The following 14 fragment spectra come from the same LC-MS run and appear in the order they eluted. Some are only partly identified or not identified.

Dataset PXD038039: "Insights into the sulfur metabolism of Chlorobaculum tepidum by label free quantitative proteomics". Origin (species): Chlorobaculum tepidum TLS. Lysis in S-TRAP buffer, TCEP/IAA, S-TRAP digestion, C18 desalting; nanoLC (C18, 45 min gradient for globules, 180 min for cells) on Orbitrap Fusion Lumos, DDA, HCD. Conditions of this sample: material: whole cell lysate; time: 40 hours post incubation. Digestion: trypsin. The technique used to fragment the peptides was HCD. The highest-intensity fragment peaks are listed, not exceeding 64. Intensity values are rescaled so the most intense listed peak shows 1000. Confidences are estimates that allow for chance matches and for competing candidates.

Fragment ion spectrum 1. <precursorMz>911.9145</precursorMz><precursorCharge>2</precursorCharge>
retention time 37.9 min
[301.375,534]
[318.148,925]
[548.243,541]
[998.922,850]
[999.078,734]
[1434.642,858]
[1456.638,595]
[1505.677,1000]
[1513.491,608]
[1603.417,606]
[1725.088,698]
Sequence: M[+15.9949]AVATEAEAEKQSGDNR (prob. 60%)
Measured neutral mass: 1821.814 Da
Marked peaks:
ion	m/z
y(14)	1505.677
b(3)	318.148
y(13)	1434.642
y(5)	548.243

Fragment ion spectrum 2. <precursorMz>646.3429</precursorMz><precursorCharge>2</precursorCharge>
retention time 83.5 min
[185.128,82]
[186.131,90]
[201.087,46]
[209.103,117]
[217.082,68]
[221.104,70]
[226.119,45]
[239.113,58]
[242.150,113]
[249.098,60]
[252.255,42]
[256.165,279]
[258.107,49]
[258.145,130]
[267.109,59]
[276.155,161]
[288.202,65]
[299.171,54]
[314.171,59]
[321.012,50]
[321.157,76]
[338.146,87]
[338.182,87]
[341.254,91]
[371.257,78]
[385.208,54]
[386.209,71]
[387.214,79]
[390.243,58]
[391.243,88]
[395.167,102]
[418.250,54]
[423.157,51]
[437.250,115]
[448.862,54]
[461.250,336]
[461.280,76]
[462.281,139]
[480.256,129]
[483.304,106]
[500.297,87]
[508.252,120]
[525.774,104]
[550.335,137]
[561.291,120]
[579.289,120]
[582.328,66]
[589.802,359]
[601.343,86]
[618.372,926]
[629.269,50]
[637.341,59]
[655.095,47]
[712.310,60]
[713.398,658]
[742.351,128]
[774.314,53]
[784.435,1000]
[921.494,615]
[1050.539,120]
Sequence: LGAEHAYIVYR (prob. 99%)
Modifications: none; Calculated monoisotopic mass: 1290.6721 Da; Backbone bonds with an ion: 9 of 10; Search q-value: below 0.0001; Organism: Chlorobaculum tepidum; Measured neutral mass: 1290.671 Da
Marked peaks:
ion	m/z
y(6)	784.435
y(5)	713.398
y(7)	921.494
y(10)²⁺	589.802
y(7)²⁺	461.250
y(4)	550.335
a(5)	480.256
b(7)	742.351
b(5)	508.252
b(6)	579.289
y(9)²⁺	561.291
y(8)	1050.539
HA internal	209.103
y(3)	437.250
b(3)	242.150
y(8)²⁺	525.774
GAEH internal	395.167
AEH internal	338.146
y(2)	338.182
y(2)-NH3	321.157
EH-H2O internal	249.098
parent-H2O²⁺	637.341
EH internal	267.109
EH-CO internal	239.113
GAE internal	258.107
AE internal	201.087

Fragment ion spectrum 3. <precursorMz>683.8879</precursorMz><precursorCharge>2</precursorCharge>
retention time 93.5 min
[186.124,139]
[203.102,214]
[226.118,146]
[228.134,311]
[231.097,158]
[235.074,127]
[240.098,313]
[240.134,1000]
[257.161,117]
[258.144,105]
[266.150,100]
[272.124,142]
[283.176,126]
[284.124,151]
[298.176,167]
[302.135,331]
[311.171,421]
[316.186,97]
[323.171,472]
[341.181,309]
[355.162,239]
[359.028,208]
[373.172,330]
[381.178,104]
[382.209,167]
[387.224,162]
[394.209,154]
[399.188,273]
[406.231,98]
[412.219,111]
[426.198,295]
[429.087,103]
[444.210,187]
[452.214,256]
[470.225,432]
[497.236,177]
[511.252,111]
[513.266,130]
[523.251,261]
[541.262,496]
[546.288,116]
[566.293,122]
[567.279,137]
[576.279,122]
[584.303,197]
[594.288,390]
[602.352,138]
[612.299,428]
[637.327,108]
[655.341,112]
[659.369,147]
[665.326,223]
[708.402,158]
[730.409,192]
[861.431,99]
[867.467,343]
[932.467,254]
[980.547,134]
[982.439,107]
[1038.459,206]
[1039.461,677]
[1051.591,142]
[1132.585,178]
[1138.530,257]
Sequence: TTLALHAIAEAQK (prob. 90%)
Modifications: none; Calculated monoisotopic mass: 1365.7616 Da; Backbone bonds with an ion: 7 of 12; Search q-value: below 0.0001; Organism: Chlorobaculum tepidum; Measured neutral mass: 1365.761 Da
Marked peaks:
ion	m/z
y(8)	867.467
b(2)	203.102
y(7)	730.409
b(3)-H2O	298.176
b(4)	387.224
b(7)	708.402
y(6)	659.369
y(10)	1051.591
y(9)	980.547
y(2)-H2O	257.161
y(5)	546.288
y(2)-NH3	258.144
b(3)	316.186

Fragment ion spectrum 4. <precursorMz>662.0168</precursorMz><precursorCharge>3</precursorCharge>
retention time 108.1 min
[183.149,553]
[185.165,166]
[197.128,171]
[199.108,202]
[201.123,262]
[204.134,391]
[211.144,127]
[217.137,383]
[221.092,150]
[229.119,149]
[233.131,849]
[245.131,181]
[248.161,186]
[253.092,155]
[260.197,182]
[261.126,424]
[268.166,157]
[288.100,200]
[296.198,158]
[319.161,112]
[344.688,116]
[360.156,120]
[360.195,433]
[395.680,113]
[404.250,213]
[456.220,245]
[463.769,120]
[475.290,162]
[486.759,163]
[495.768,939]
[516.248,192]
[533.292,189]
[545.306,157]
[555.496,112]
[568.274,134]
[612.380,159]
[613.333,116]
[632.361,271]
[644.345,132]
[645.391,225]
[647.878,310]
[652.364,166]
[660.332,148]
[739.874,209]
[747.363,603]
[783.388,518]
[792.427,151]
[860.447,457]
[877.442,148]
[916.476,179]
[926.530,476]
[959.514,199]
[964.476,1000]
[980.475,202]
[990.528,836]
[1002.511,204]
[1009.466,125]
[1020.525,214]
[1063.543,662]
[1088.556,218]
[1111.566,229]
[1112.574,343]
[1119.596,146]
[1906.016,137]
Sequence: TSHEISKIEVLSDEQIR (prob. 90%)
Modifications: none; Calculated monoisotopic mass: 1983.0273 Da; Backbone bonds with an ion: 7 of 16; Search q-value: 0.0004; Organism: Chlorobaculum tepidum; Measured neutral mass: 1983.029 Da
Marked peaks:
ion	m/z
y(6)	747.363
y(7)	860.447
y(9)	1088.556
y(8)	959.514
y(4)	545.306
y(5)	660.332
b(5)	568.274
Apparently also in the isolation window: M[+15.9949]LVSNMVEGVTK [z=2] - y(2) 248.161, b(2) 261.126, b(3) 360.195, y(4) 404.250, y(5) 533.292, y(6) 632.361, y(8) 877.442, y(9) 964.476, y(10) 1063.543

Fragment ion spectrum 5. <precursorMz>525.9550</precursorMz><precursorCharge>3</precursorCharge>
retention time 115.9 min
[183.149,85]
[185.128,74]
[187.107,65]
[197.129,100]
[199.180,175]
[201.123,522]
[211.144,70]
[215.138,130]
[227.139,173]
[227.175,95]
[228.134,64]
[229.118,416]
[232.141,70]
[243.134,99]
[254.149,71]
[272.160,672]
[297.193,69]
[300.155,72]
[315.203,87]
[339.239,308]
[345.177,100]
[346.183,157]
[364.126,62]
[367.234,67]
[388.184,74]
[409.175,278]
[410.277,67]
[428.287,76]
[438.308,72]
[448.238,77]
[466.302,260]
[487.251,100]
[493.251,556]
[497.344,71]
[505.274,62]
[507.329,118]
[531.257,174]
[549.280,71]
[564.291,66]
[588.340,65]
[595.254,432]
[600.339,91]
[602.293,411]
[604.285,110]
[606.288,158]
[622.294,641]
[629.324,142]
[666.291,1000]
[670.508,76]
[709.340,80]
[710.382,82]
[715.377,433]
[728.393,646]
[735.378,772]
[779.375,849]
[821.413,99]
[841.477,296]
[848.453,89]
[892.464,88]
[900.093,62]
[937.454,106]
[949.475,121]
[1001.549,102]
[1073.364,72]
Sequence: AGLKSGDVILEFNGR (prob. 99%)
Modifications: none; Calculated monoisotopic mass: 1574.8417 Da; Backbone bonds with an ion: 7 of 14; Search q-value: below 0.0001; Organism: Chlorobaculum tepidum; Measured neutral mass: 1574.843 Da
Marked peaks:
ion	m/z
y(6)	735.378
b(8)	728.393
y(5)	622.294
y(4)	493.251
b(9)	841.477
y(3)	346.183
b(7)	629.324
y(5)-H2O	604.285
b(8)-H2O	710.382
KSGD internal	388.184
y(2)	232.141
Apparently also in the isolation window: TGLLAWM[+15.9949]DK [z=2] - b(3) 272.160, y(3) 409.175, y(4) 595.254, y(5) 666.291, y(6) 779.375, y(7) 892.464, y(8) 949.475

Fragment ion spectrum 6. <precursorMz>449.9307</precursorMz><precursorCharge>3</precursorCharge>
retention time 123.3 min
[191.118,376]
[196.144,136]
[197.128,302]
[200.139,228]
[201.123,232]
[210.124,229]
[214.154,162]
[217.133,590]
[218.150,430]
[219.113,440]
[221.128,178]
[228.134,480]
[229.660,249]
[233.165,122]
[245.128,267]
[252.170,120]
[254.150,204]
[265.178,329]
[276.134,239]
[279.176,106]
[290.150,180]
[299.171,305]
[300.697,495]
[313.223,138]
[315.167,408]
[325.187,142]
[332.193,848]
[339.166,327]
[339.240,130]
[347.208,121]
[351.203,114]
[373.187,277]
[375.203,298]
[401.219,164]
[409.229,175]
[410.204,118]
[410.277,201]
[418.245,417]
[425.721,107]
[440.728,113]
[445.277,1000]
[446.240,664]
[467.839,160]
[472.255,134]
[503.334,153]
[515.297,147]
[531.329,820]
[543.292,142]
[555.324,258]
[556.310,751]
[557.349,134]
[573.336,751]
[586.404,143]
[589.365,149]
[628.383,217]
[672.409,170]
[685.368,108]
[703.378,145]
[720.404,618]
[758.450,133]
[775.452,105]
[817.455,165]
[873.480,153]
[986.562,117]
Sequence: LKAFAPFQINAK (prob. 99%)
Modifications: none; Calculated monoisotopic mass: 1346.7711 Da; Backbone bonds with an ion: 7 of 11; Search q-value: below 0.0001; Organism: Chlorobaculum tepidum; Measured neutral mass: 1346.770 Da
Marked peaks:
ion	m/z
y(4)	445.277
y(3)	332.193
b(5)	531.329
y(5)-NH3	556.310
y(5)	573.336
y(6)	720.404
y(2)	218.150
KAFA internal	418.245
y(3)-NH3	315.167
INA internal	299.171
PFQ internal	373.187
y(2)-NH3	201.123
y(2)-H2O	200.139
b(6)	628.383
AFA internal	290.150
y(7)²⁺	409.229
y(7)	817.455
a(5)	503.334
y(6)-NH3	703.378
b(3)	313.223
KAF internal	347.208
b(7)	775.452

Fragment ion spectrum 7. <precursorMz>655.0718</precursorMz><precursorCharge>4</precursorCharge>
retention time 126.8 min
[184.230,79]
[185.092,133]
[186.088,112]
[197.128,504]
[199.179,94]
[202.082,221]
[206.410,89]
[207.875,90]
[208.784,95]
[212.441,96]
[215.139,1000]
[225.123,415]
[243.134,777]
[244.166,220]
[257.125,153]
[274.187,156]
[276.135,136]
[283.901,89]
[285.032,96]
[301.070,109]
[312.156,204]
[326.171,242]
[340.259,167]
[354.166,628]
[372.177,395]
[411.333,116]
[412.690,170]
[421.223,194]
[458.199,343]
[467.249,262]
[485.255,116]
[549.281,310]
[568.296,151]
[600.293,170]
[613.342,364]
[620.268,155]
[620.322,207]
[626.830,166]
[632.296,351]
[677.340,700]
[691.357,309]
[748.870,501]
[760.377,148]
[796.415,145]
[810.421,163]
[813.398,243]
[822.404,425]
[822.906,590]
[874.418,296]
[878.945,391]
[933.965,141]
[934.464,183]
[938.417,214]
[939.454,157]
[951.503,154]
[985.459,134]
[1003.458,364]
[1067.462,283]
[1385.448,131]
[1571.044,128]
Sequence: NSNAAFQQLFDESTLEHRPSTPK (prob. 90%)
Modifications: none; Calculated monoisotopic mass: 2616.2568 Da; Backbone bonds with an ion: 9 of 22; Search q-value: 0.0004; Organism: Chlorobaculum tepidum; Measured neutral mass: 2616.258 Da
Marked peaks:
ion	m/z
y(14)²⁺+i	822.906
y(13)²⁺	748.870
y(14)²⁺	822.404
y(15)²⁺	878.945
b(5)	458.199
y(12)²⁺	691.357
y(8)-H2O²⁺	467.249
y(14)-H2O²⁺	813.398
b(2)	202.082
y(2)	244.166
y(16)-H2O²⁺+i	934.464
y(11)²⁺	626.830
y(8)	951.503
NAA internal	257.125
y(16)-H2O²⁺	933.965

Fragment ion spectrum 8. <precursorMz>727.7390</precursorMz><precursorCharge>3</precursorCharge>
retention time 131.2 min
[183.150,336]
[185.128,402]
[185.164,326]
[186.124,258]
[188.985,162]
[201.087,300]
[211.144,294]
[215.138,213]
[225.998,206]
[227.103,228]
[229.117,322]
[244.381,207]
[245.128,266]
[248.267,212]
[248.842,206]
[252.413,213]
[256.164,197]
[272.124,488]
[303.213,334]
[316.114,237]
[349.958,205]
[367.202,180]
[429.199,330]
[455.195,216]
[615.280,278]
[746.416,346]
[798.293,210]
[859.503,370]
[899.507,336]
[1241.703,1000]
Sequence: LAAEALDAGKPVWIASGLDKR (prob. 90%)
Modifications: none; Calculated monoisotopic mass: 2180.1954 Da; Backbone bonds with an ion: 6 of 20; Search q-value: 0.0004; Organism: Chlorobaculum tepidum; Measured neutral mass: 2180.195 Da
Marked peaks:
ion	m/z
y(11)	1241.703
AAE internal	272.124
b(2)	185.128
y(8)	859.503
y(7)	746.416
y(2)	303.213
EALD internal	429.199
b(3)	256.164
b(4)-H2O	367.202

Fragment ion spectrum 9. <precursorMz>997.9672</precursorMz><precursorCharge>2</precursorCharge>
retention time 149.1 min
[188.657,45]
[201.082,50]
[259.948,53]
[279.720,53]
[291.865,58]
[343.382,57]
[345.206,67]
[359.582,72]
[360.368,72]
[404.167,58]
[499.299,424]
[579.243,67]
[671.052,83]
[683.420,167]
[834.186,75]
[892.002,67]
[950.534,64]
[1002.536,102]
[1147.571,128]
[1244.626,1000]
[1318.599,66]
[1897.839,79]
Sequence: FDSGTGWPSFDDAIPGAVR (prob. 60%)
Measured neutral mass: 1993.920 Da
Marked peaks:
ion	m/z
y(12)	1244.626
y(5)	499.299
y(7)	683.420
y(11)	1147.571

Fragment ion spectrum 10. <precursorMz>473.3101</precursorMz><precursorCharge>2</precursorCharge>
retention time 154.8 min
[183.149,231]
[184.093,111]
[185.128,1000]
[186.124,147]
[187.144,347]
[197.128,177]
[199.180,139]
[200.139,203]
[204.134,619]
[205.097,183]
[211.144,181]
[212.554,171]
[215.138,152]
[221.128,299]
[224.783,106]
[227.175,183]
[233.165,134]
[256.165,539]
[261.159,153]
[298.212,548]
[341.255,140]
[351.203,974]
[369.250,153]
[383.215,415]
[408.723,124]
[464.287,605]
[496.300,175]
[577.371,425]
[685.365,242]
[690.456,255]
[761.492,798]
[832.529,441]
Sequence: LAALLLFGK (prob. 99%)
Modifications: none; Calculated monoisotopic mass: 944.6059 Da; Backbone bonds with an ion: 7 of 8; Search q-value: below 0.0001; Organism: Chlorobaculum tepidum; Measured neutral mass: 944.606 Da
Marked peaks:
ion	m/z
b(2)	185.128
y(3)	351.203
y(7)	761.492
y(2)	204.134
y(4)	464.287
ALL internal	298.212
b(3)	256.165
y(8)	832.529
y(5)	577.371
y(6)	690.456
FG internal	205.097
LL internal	227.175
b(4)	369.250
LF internal	261.159
y(2)-H2O	186.124
a(4)	341.255
LL-CO internal	199.180
LF-CO internal	233.165

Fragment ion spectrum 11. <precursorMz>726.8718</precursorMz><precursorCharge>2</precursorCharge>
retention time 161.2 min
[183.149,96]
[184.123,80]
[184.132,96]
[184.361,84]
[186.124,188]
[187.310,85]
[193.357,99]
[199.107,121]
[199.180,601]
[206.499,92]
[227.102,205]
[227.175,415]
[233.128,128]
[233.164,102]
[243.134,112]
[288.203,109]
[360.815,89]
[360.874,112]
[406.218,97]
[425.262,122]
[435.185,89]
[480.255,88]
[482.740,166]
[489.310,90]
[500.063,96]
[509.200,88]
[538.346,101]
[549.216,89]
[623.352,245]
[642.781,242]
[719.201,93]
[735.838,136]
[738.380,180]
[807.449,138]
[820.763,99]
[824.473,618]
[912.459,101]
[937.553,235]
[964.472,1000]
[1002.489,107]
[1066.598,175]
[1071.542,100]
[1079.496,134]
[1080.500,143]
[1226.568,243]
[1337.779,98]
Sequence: LLFDPEDITSFR (prob. 90%)
Modifications: none; Calculated monoisotopic mass: 1451.7296 Da; Backbone bonds with an ion: 5 of 11; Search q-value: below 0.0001; Organism: Chlorobaculum tepidum; Measured neutral mass: 1451.729 Da
Marked peaks:
ion	m/z
y(8)	964.472
a(2)	199.180
b(2)	227.175
y(5)	623.352
y(10)	1226.568
y(6)	738.380
y(8)²⁺	482.740
y(9)+i	1080.500
y(9)	1079.496
Apparently also in the isolation window: GKPEAM[+15.9949]PEHFTIDVSALELGQTLHIR [z=4] - b(2) 186.124, y(2) 288.203, y(3) 425.262, y(4) 538.346, y(7) 824.473, y(8) 937.553, y(9) 1066.598

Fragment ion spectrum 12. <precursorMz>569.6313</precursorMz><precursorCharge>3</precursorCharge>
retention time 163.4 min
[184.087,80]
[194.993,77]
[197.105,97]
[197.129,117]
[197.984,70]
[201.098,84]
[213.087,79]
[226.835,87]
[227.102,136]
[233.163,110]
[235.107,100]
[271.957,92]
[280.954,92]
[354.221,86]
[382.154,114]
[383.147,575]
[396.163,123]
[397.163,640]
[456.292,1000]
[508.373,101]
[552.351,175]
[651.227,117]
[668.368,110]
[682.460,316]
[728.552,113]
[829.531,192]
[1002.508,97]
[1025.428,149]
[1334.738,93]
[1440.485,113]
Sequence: SGM[+15.9949]TEELNFILPALR (prob. 90%)
Modifications: oxidation on M3; Calculated monoisotopic mass: 1705.8709 Da; Backbone bonds with an ion: 4 of 14; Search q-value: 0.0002; Organism: Chlorobaculum tepidum; Measured neutral mass: 1705.872 Da
Marked peaks:
ion	m/z
y(4)	456.292
y(6)	682.460
y(7)	829.531
y(5)-NH3	552.351
b(9)	1025.428
b(6)	651.227

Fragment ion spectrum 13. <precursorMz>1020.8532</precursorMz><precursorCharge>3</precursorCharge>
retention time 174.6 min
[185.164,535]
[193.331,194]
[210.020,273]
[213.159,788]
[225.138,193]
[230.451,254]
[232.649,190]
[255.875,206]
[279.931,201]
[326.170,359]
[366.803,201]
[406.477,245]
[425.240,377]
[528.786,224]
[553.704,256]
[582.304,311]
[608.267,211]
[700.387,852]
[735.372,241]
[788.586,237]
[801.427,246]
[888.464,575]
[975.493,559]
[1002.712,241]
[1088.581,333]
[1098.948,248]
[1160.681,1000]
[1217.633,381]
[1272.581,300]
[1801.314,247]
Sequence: VLIM[+15.9949]STDVAHSLADAFGVELSSTPVEVEK (prob. 90%)
Modifications: oxidation on M4; Calculated monoisotopic mass: 3059.5373 Da; Backbone bonds with an ion: 8 of 28; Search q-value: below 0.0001; Organism: Chlorobaculum tepidum; Measured neutral mass: 3059.538 Da
Marked peaks:
ion	m/z
y(6)	700.387
b(2)	213.159
y(8)	888.464
y(9)	975.493
a(2)	185.164
y(11)	1217.633
PVEV internal	425.240
PVE internal	326.170
y(10)	1088.581
y(7)	801.427
b(14)²⁺	735.372

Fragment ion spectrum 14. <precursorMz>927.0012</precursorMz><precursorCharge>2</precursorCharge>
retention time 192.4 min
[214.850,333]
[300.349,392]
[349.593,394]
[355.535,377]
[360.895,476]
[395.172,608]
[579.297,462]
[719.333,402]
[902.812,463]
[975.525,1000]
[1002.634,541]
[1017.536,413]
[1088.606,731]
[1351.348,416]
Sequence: [-17.0265]-QWPLASVLPIDIAYQR (prob. 90%)
Modifications: cyclisation to pyroglutamate on the N-terminus; Calculated monoisotopic mass: 1851.9883 Da; Backbone bonds with an ion: 4 of 15; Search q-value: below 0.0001; Organism: Chlorobaculum tepidum; Measured neutral mass: 1851.988 Da
Marked peaks:
ion	m/z
b(9)	975.525
b(10)	1088.606
b(3)	395.172
b(5)	579.297